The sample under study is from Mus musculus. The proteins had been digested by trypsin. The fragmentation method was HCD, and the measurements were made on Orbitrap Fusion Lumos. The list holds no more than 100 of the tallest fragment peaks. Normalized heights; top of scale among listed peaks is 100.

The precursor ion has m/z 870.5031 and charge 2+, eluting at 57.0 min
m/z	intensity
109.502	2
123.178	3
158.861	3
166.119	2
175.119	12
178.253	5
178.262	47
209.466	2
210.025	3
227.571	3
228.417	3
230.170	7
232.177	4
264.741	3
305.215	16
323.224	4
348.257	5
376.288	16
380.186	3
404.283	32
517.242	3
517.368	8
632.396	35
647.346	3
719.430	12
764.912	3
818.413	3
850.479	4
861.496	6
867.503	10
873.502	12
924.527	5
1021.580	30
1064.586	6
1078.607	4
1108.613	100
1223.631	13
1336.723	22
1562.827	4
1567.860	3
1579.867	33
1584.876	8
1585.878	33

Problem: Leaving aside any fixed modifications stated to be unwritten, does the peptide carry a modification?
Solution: The answer is yes: a TMTpro tag on the N-terminus.

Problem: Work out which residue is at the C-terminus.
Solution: Arginine (R).

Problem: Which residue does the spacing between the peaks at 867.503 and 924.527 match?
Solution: The gap comes to 57.024. The residue that fits is glycine (G), residue mass 57.021.

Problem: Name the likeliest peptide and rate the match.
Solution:
- [TMTpro]-VLDSPGPPANITVR	secure, 99%

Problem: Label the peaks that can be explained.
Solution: y11 1108.613 | b3 632.396 | b1 404.283 | y10 1021.580 | y13 1336.723 | a1 376.288 | whole tag 305.215 | y12 1223.631 | b4 719.430 | y1 175.119 | b6 873.502 | y8 867.503 | b2 517.368 | p-H2O++ 861.496 | y9 924.527 | y8-NH3 850.479

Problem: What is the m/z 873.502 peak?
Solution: For m/z 873.502, the assignment is b6: the first 6 residues (VLDSPG), charge 1+.